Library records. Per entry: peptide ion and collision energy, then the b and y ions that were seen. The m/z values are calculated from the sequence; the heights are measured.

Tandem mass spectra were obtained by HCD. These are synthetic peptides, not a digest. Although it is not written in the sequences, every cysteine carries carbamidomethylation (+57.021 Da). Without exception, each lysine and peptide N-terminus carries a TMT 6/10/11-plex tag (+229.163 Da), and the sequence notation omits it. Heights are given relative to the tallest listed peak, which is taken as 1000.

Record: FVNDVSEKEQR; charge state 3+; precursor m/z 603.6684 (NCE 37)
175.119/240 y1
303.178/430 y2
377.239/260 b1
395.243/120 y4(2+)
432.220/40 y3
459.764/20 y5(2+)
476.307/180 b2
503.280/50 y6(2+)
552.814/850 y7(2+)
590.350/170 b3
610.328/40 y8(2+)
667.349/110 y9(2+)
689.393/160 b8(2+)
705.377/1000 b4
716.883/220 y10(2+)
753.914/320 b9(2+)
789.478/40 y4
804.445/150 b5
817.943/290 b10(2+)
891.477/60 b6
918.521/30 y5
1005.553/110 y6
1020.520/70 b7
1104.621/50 y7
1219.648/30 y8
1333.691/70 y9
1432.759/20 y10

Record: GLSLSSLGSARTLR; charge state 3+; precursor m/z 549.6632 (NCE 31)
175.119/986 y1
287.192/68 b1
288.203/123 y2
380.725/82 y7(2+)
389.251/164 y3
400.276/110 b2
437.267/82 y8(2+)
487.308/315 b3
524.299/96 y10(2+)
580.841/68 y11(2+)
600.392/411 b4
624.357/233 y12(2+)
629.869/205 b11(2+)
680.393/630 b12(2+)
680.899/260 y13(2+)
687.424/411 b5
736.935/1000 b13(2+)
760.442/260 y7
774.456/781 b6
887.540/82 b7
944.561/110 b8

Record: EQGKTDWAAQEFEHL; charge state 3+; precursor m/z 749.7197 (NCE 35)
269.161/790 y2
359.213/90 b1
398.203/80 y3
451.279/60 b4(2+)
487.271/50 b2
501.803/40 b5(2+)
544.293/20 b3
545.272/60 y4
559.316/1000 b6(2+)
652.356/230 b7(2+)
687.875/540 b8(2+)
723.393/460 b9(2+)
787.422/500 b10(2+)
851.944/780 b11(2+)
852.433/470 y12(2+)
873.410/20 y7
901.551/10 b4
925.478/240 b12(2+)
944.447/20 y8
989.999/300 b13(2+)
1117.625/40 b6
1130.526/30 y9
1303.705/20 b7
1374.742/30 b8
1445.779/20 b9

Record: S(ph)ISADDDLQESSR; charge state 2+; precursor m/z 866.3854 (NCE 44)
175.119/900 y1
262.151/210 y2
349.183/610 y3
397.169/240 b1
478.226/150 y4
606.284/130 y5
719.368/1000 y6
783.349/50 b5
834.395/390 y7
949.422/280 y8
1013.403/60 b7
1135.486/50 y10
1222.518/90 y11

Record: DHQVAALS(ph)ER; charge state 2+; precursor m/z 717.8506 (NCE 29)
175.119/760 y1
304.162/670 y2
345.197/1000 b1
390.714/120 b5(2+)
426.232/130 b6(2+)
471.160/80 y3
482.256/230 b2
545.756/50 y9(2+)
610.315/250 b3
726.318/70 y6
780.420/300 b5
851.457/250 b6
964.541/120 b7

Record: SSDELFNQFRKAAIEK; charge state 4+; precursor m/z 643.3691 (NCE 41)
309.705/10 y3(2+)
317.202/190 b1
376.276/510 y1
404.234/100 b2
474.306/20 y8(3+)
505.318/440 y2
516.992/20 y9(3+)
519.261/890 b3
555.007/30 y10(3+)
559.371/180 y6(2+)
604.029/20 y11(3+)
618.402/270 y3
628.012/20 b12(3+)
637.421/20 y7(2+)
641.724/70 y12(3+)
648.304/1000 b4
651.691/50 b13(3+)
684.738/80 y13(3+)
689.440/230 y4
710.956/40 y8(2+)
723.081/30 y14(3+)
727.367/40 b10(2+)
732.400/40 b15(3+)
752.091/30 y15(3+)
760.477/200 y5
761.388/560 b5
832.006/60 y10(2+)
905.541/50 y11(2+)
908.456/140 b6
941.515/40 b12(2+)
962.083/20 y12(2+)
977.033/10 b13(2+)
1022.499/80 b7
1026.604/20 y13(2+)
1150.558/40 b8
1297.626/20 b9
1453.727/10 b10

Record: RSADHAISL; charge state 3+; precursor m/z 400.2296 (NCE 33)
110.071/90 Imm-H
132.102/150 y1
219.134/190 y2
330.187/840 b4(2+)
398.717/1000 b5(2+)
434.235/680 b6(2+)
490.777/70 b7(2+)
534.293/20 b8(2+)
659.367/80 b4
796.426/20 b5

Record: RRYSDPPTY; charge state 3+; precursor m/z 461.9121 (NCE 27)
182.081/120 y1
380.182/30 y3
396.738/10 b4(2+)
454.251/1000 b5(2+)
477.234/230 y4
502.777/100 b6(2+)
601.828/80 b8(2+)
907.495/30 b5

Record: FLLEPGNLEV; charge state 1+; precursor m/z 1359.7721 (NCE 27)
377.239/50 b1
490.323/140 b2
603.407/190 b3
628.330/270 y6
732.449/1000 b4
757.373/30 y7
829.502/40 b5
886.524/40 b6
1000.567/100 b7
1113.651/130 b8
1242.693/130 b9